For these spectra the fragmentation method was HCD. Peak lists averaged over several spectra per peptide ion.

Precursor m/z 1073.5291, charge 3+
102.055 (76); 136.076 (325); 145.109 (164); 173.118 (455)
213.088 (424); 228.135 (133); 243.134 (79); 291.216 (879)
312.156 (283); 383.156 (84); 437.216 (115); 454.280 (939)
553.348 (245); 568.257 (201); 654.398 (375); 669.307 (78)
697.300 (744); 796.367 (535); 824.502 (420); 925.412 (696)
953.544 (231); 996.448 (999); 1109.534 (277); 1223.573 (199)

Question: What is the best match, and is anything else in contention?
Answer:
1. (+144.10)-EYMEVEALNPDVIEDNM(+15.99)LEGLTVYK(+144.10): very strong

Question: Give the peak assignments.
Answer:
102.055,Imm-E
136.076,Imm-Y
145.109,whole tag
213.088,int. PD
228.135,int. LN
243.134,int. IE
291.216,y1
312.156,int. PDV
437.216,b2
454.280,y2
553.348,y3
568.257,b3
654.398,y4
669.307,a4
697.300,b4
796.367,b5
824.502,y6
925.412,b6
953.544,y7
996.448,b7
1109.534,b8
1223.573,b9

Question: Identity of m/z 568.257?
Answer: That peak, m/z 568.257, is b3: the first 3 residues (EYM), charge 1+.

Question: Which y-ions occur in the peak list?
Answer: y1, y2, y3, y4, y6 and y7.

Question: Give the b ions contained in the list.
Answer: b2, b3, b4, b5, b6, b7, b8 and b9.